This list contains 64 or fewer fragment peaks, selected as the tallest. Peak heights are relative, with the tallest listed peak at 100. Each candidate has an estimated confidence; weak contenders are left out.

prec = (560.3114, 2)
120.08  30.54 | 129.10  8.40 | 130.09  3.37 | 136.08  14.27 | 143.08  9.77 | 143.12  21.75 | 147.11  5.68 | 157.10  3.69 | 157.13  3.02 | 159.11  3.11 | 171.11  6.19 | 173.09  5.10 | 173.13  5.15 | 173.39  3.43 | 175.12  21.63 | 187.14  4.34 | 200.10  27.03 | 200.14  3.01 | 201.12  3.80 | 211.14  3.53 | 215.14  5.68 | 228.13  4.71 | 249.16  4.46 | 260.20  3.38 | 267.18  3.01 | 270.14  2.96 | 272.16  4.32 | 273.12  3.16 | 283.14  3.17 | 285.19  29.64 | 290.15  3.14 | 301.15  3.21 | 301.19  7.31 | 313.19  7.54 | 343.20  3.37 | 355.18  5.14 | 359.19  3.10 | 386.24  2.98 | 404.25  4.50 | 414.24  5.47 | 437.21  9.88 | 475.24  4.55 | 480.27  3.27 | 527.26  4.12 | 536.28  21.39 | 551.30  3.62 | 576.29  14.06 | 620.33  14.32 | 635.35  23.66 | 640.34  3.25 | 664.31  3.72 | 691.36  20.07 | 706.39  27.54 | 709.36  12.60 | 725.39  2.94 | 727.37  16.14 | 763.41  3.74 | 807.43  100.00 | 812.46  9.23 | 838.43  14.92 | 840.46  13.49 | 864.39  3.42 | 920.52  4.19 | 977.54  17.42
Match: AAGITAVVFDR (confidence 0.99)
Mods: none; Chemical formula: C50H82N14O15; Theoretical neutral mass: 1118.6084 Da; Share of listed intensity explained: 63%; Precursor neutral mass: 1118.608 Da; Order taken from the database: none
Explained peaks: 120.08 immonium F | 143.08 b2 | 143.12 internal-GI-28 | 171.11 internal-GI | 173.09 internal-TA | 175.12 y1 | 187.14 internal-IT-28 | 200.10 b3 | 215.14 internal-IT | 272.16 internal-GIT | 273.12 y2-17 | 285.19 a4 | 290.15 y2 | 313.19 b4 | 343.20 internal-AGIT | 386.24 a5 | 414.24 b5 | 437.21 y3 | 480.27 y9-18^2 | 536.28 y4 | 551.30 precursor-18^2 | 635.35 y5 | 706.39 y6 | 807.43 y7 | 812.46 b9-18 | 920.52 y8 | 977.54 y9

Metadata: Label-free metaproteomics of stool microbes from healthy volunteers and ulcerative colitis patients, run in parallel with 16S rRNA sequencing, to find proteins differing between the groups. A subset of samples was also enriched with a biotinylated fluorophosphonate probe to profile active serine hydrolases. Experimental condition: organism: human gut microbiota; material: fecal microbes (stool). The digest was prepared with trypsin. The mass spectrometer used was Orbitrap Fusion, with HCD as the fragmentation method.